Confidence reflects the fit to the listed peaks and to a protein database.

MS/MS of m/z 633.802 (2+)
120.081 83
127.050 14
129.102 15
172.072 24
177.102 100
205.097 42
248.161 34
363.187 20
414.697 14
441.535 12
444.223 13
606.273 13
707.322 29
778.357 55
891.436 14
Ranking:
1) GFGNIATNEDTK | 99%
Mods: none; Elemental formula: C53H83N15O21; Monoisotopic mass: 1265.5888 Da; Backbone bonds with an ion: 7 of 11; Species: Rattus norvegicus; Measured neutral mass: 1265.589 Da
What each peak is: 177.102 a2, 120.081 imm. F, 778.357 y7, 205.097 b2, 248.161 y2, 707.322 y6, 172.072 int(GN), 363.187 y3, 129.102 y1-H2O, 891.436 y8, 606.273 y5

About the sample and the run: The sample was obtained from Rattus norvegicus. Sample conditions: method: nanoLC-MS/MS, data-dependent acquisition, label-free. Proteins were digested with trypsin.